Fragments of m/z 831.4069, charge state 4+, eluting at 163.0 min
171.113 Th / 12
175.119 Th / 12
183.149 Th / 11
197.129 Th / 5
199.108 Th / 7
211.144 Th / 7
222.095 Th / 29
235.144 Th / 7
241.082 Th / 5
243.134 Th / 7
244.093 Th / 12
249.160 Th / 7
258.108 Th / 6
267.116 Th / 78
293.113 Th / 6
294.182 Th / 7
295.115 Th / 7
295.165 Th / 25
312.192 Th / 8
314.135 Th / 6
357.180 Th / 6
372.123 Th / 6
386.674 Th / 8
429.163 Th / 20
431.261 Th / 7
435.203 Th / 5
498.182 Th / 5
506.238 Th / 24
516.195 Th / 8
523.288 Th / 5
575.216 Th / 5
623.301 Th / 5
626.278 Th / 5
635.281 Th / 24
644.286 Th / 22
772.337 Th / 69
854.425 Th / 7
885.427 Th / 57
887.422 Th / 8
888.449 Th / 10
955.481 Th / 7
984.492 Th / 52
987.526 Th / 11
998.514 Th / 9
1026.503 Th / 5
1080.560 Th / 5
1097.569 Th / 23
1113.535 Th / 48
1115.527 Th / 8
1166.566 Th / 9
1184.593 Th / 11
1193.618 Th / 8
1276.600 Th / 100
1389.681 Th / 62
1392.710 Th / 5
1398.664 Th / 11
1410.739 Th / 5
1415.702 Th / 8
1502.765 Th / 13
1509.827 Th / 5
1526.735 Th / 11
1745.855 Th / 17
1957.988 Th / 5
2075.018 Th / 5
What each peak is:
m/z 175.119: y1
m/z 435.203: y3
m/z 506.238: y4
m/z 635.281: y5
m/z 772.337: y6
m/z 386.674: y6²⁺
m/z 885.427: y7
m/z 984.492: y8
m/z 1113.535: y9
m/z 1276.600: y10
m/z 1389.681: y11
m/z 1502.765: y12
m/z 1745.855: y14
m/z 1415.702: y25²⁺
m/z 295.115: b2
m/z 1184.593: y21-NH3²⁺
m/z 267.116: a2
m/z 171.113: internal-PT-CO
m/z 183.149: internal-PL-CO
m/z 199.108: internal-PT
m/z 211.144: internal-PL
m/z 244.093: internal-DQ
m/z 293.113: internal-YE
m/z 294.182: internal-PLT-H2O
m/z 312.192: internal-PLT
m/z 314.135: internal-PTD
m/z 357.180: internal-DQL
m/z 429.163: internal-PTDD
m/z 516.195: internal-PTDDS
m/z 644.286: internal-PTDDSK
Best match: MYPTDDSKPLTAGTVDQLLYEVIHEAMER
Confidence: 0.99
Other possibilities: n/a
Monoisotopic mass: 3321.5897 Da; Mass error: +2.6 ppm; Explained intensity: 72%; Bond coverage: 14 of 28; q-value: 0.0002; Stretches of unproven order: M1-Y2, P3-T4, D5-V15, D16-Q17, M27-E28

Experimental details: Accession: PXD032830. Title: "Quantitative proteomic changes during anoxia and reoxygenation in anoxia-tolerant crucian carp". The sample: organism: Carassius carassius. Digestion was done with trypsin. The instrument used was Q Exactive.